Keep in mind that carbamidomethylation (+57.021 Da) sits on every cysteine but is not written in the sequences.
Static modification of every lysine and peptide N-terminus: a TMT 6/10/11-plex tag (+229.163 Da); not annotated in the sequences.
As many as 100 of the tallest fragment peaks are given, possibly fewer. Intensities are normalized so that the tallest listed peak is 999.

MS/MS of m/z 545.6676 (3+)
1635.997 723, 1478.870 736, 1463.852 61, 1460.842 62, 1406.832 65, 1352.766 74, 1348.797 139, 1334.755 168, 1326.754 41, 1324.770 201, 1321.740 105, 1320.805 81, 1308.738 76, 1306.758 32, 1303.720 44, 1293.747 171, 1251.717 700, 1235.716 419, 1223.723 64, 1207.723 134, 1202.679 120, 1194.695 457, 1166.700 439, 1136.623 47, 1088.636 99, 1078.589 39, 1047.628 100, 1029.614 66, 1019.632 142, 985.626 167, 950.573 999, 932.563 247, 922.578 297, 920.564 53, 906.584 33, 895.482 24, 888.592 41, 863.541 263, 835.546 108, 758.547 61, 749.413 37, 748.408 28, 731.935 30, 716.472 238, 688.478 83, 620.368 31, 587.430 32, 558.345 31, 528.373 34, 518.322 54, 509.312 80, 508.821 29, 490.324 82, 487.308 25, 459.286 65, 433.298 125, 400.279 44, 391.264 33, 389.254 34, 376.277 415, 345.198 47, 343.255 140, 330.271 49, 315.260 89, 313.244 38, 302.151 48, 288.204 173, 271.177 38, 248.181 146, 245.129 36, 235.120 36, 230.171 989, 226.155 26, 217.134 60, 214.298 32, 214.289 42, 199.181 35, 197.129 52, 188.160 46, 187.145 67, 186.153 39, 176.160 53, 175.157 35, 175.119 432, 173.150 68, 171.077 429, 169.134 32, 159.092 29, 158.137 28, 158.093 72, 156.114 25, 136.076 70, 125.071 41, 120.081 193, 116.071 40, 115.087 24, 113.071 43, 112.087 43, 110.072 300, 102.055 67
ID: LFEEEKLLR
Est. probability: 0.90
Mods: only the fixed ones
Formula: C70[13C]8H129N15[15N]2O20
Precursor error: +0.1 ppm
Bonds covered: 7 of 8
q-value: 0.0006
Source protein: Large ribosomal subunit protein bL9m (MRPL9, Q9BYD2)
Position in protein: 139-147
Precursor neutral mass: 1633.981 Da
Order taken from the database: K6-L7
Explained peaks: 175.119 [y1], 288.204 [y2], 758.547 [y4], 508.821 [y6^2+], 343.255 [b1], 490.324 [b2], 748.408 [b4], 158.093 [y1-17], 271.177 [y2-17], 315.260 [a1], 102.055 [E immonium], 112.087 [R-17 immonium], 120.081 [F immonium], 230.171 [cleaved tag]

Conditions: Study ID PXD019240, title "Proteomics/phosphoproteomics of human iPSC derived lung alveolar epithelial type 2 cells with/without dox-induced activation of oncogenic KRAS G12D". The sample analysed here came from Homo sapiens. Digest: trypsin. The spectra were recorded on Q Exactive HF-X. Peaks come from MaxQuant's processed lists, in which most multiply charged fragments are given as 1+.